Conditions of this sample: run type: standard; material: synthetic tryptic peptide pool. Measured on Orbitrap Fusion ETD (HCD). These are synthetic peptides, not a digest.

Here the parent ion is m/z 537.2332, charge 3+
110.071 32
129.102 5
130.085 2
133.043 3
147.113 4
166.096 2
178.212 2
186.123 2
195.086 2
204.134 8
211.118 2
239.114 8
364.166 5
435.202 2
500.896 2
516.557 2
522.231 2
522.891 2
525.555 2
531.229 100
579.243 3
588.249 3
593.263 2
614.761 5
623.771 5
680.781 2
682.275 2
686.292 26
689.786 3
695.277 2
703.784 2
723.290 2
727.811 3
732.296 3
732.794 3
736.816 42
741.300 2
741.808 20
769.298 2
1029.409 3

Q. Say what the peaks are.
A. 110.071 = imm. H; 129.102 = y1-H2O; 130.085 = y1-NH3; 133.043 = imm. C(cam); 147.113 = y1; 186.123 = y2-H2O; 204.134 = y2; 211.118 = a2; 239.114 = b2; 364.166 = y3; 435.202 = y4; 522.231 = y5; 531.229 = prec-H2O^3; 579.243 = b10-H2O^2; 588.249 = b10^2; 593.263 = y10^2; 614.761 = b11-H2O^2; 623.771 = b11^2; 686.292 = y12^2; 695.277 = b12-NH3^2; 703.784 = b12^2; 723.290 = b13-H2O^2; 727.811 = y13-H2O^2; 732.296 = b13^2; 732.794 = b13^2 iso1; 736.816 = y13^2; 769.298 = y7; 1029.409 = y9

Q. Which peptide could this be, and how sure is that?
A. {"HTGERPYSC[+57.0215]SAC[+57.0215]GK": "very high"}